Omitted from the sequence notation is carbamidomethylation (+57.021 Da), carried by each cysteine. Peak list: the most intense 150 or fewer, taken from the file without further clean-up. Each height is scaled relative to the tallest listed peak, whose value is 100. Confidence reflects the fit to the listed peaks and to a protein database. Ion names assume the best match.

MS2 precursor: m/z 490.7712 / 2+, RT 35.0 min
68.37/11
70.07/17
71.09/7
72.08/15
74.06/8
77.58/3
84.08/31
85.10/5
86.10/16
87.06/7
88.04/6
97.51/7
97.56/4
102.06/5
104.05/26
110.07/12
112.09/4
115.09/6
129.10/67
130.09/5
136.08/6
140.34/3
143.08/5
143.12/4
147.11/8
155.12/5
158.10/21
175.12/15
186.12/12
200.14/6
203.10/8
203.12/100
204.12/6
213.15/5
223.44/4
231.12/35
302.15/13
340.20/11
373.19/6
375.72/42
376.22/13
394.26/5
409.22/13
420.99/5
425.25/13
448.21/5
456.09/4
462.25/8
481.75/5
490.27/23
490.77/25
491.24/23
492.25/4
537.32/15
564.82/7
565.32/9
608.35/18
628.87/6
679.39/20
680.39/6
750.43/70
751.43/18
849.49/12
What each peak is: 175.12 y(1) +R | 409.22 y(3) +YA | 537.32 y(4) +K | 608.35 y(5) +A | 679.39 y(6) +A | 340.20 y(6)^2 | 750.43 y(7) +A | 375.72 y(7)^2 | 849.49 y(8) +V | 425.25 y(8)^2 | 231.12 b(2) +MV | 302.15 b(3) +A | 373.19 b(4) +A | 203.12 a(2) | 115.09 internal AA-CO | 143.08 internal AA | 200.14 internal AK | 72.08 V immonium | 84.08 K-NH3 immonium | 104.05 M immonium | 112.09 R-NH3 immonium | 136.08 Y immonium | 204.12 a(2) isotope | 376.22 y(7)^2 isotope | 680.39 y(6) isotope | 751.43 y(7) isotope
Ranking:
1. MVAAAKYAR, probability 0.99
Elemental formula: C43H73N13O11S; Precursor mass error: +0.5 ppm; Matched intensity: 58%; Precursor neutral mass: 979.528 Da

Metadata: Organisms in this study: Homo sapiens and Mus musculus. The proteins were cleaved with trypsin. The experiment used Q Exactive as its mass spectrometer.